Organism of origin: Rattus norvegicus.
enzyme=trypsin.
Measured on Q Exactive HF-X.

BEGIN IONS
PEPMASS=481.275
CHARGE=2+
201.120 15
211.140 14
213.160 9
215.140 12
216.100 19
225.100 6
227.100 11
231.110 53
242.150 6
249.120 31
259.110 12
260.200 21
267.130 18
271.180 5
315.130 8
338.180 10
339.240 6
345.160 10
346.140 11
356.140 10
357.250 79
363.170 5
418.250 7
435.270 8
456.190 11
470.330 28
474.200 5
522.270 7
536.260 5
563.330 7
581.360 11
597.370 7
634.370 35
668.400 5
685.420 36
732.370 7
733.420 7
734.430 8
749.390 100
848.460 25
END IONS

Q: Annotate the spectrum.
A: 213.160 (b2), 271.180 (y2-NH3), 315.130 (int. DAQ), 418.250 (y3-NH3), 435.270 (y3), 563.330 (y4), 634.370 (y5), 732.370 (y6-NH3), 749.390 (y6), 848.460 (y7)

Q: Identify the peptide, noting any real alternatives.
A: IVDAQFLR (99%)

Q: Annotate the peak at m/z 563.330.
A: The m/z 563.330 peak is y4, meaning the last 4 residues (QFLR), charge 1+.

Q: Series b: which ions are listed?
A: b2.